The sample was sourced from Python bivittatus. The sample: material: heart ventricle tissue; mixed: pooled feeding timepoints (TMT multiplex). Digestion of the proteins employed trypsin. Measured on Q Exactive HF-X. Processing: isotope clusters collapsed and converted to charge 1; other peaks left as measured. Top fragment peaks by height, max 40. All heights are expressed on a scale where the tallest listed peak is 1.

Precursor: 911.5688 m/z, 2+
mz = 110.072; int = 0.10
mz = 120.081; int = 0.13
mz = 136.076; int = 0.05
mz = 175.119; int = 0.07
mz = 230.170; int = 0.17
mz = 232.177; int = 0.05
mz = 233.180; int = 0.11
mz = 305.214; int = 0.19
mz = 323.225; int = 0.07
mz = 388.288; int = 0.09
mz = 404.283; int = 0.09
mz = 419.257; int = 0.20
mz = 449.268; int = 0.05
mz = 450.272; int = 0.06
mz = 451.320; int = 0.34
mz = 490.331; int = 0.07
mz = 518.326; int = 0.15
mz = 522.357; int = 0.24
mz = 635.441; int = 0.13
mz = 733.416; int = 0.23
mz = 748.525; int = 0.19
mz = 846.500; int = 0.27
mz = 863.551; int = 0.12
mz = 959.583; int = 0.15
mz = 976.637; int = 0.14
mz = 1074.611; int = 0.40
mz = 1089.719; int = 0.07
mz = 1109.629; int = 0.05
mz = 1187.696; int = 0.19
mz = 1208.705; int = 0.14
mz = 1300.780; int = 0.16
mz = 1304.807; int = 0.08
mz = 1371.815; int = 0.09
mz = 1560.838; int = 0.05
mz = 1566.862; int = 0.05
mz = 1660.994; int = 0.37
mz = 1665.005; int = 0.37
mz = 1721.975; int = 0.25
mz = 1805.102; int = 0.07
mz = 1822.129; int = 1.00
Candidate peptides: {"[TMTpro]-NVSQILDLLAK[TMTpro]": 0.99}
Modifications: a TMTpro tag on the N-terminus and a TMTpro tag on K11
Precursor error: +0.5 ppm
Matched intensity: 65%
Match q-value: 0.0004
From protein: F-box/LRR-repeat protein 8 (FBXL8, A0A9F2WCC1)
Position in protein: 92-102
Neutral mass: 1821.123 Da
Residues whose order the peaks leave open: S3-Q4
Interpreted peaks:
1822.129 prec
1074.611 b7
451.320 y1
846.500 b5
522.357 y2
733.416 b4
419.257 b1
305.214 intact tag
1187.696 b8
748.525 y4
1300.780 b9
959.583 b6
518.326 b2
976.637 y6
635.441 y3
863.551 y5
1371.815 b10
1304.807 y9
1089.719 y7
490.331 a2